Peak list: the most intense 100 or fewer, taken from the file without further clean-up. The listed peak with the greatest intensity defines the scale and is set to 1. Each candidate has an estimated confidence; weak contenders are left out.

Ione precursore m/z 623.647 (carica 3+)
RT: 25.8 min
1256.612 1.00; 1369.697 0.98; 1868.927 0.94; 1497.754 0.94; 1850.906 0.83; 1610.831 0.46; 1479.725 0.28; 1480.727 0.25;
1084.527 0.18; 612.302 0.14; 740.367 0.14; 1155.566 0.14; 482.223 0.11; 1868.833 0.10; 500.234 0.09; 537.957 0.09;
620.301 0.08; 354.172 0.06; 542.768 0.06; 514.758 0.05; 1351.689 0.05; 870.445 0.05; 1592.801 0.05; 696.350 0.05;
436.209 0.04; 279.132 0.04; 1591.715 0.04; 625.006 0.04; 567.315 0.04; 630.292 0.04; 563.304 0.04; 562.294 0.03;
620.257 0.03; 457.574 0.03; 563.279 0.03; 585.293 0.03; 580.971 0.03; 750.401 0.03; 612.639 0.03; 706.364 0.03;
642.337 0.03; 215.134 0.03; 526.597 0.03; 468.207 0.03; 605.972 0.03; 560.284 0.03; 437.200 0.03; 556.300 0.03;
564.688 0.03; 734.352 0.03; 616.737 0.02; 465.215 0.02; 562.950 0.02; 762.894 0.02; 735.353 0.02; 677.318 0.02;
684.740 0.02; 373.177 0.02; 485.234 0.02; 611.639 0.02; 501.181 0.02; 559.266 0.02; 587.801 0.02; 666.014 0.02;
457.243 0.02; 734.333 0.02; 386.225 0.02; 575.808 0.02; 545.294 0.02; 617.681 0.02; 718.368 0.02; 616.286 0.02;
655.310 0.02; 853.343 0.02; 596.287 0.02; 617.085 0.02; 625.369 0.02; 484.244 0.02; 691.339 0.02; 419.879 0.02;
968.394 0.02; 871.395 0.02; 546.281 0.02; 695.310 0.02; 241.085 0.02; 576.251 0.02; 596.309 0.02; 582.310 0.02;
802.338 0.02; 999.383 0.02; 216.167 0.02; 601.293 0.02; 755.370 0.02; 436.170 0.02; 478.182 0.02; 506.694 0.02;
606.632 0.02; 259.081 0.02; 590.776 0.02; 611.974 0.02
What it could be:
1. EELQITAGRHGDSVRNS: secure, 99%
Modified residues: none; Elemental formula: C75H125N27O29; Explained intensity: 69%; Cleavages seen: 11 of 16; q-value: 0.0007; Observed mass: 1867.919 Da; Order not shown by the fragments: G8-R9, S13-S17
Peak assignments: 241.085 -> b2-H2O, 354.172 -> b3-H2O, 436.209 -> y8^2, 457.243 -> y4-H2O, 482.223 -> b4-H2O, 500.234 -> b4, 542.768 -> y10^2, 562.294 -> y5, 587.801 -> b11-H2O^2, 596.287 -> b5-NH3, 620.301 -> y12-NH3^2, 677.318 -> y6, 696.350 -> b6-H2O, 734.352 -> y7, 735.353 -> y7 M+1, 740.367 -> y14-H2O^2, 870.445 -> y16^2, 871.395 -> y8, 1084.527 -> y10, 1155.566 -> y11, 1256.612 -> y12, 1351.689 -> y13-H2O, 1369.697 -> y13, 1479.725 -> y14-H2O, 1480.727 -> y14-H2O M+1, 1497.754 -> y14, 1592.801 -> y15-H2O, 1610.831 -> y15, 1868.927 -> precursor

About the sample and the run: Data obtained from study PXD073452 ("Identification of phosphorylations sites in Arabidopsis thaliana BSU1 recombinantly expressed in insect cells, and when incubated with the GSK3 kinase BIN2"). Species sampled: Arabidopsis thaliana. Proteolytic enzyme: chymotrypsin.